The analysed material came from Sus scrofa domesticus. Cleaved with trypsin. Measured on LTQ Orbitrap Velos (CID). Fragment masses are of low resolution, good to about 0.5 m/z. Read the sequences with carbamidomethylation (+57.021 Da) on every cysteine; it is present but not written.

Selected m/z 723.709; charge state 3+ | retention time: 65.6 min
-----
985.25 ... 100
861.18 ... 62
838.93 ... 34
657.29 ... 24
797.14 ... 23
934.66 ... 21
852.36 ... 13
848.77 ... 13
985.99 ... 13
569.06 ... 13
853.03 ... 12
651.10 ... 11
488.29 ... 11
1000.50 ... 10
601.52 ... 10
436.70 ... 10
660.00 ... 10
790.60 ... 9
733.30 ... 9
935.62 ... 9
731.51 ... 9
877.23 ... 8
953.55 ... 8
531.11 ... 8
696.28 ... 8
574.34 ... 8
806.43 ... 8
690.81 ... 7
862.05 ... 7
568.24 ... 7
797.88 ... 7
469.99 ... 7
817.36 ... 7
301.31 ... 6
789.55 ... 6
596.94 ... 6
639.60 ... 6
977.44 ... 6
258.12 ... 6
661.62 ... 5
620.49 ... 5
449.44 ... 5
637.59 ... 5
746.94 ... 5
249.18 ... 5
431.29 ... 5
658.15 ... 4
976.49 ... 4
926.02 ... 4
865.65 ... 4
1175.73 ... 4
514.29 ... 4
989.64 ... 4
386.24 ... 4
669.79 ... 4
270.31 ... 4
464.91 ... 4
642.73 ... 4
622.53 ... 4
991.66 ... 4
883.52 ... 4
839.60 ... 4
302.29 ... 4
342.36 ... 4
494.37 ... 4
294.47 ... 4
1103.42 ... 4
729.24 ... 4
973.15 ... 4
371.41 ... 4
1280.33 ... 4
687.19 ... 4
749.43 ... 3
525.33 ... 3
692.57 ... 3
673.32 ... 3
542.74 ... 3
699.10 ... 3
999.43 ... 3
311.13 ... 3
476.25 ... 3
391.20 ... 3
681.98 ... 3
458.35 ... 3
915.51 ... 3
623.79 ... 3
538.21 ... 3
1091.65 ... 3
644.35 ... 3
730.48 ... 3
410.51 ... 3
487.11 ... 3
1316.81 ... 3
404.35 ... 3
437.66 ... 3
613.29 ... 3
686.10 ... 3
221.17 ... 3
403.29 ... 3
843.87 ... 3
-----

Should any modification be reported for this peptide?
No, nothing to report.

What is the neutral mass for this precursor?
With 1.00728 as the proton mass, (m/z − 1.00728) × 3 = 2168.105 Da.

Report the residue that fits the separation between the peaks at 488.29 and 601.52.
The spacing of 113.23 matches leucine or isoleucine (L/I), whose residue mass is 113.08.

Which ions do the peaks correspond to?
ion	m/z
y4	488.29
y5	601.52
y9^2	531.11
y12^2	733.30
y13^2	797.14
y14^2	861.18
y15^2	934.66
y16^2	985.25
y16^3	657.29
b7	852.36

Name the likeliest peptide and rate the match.
TVTFQQFQEAMKELGQKR (secure, 99%)

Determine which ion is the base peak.
Ion y16^2 is the peak at m/z 985.25: the last 16 residues (TFQQFQEAMKELGQKR), charge 2+.

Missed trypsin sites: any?
2 found, after K12 and K17.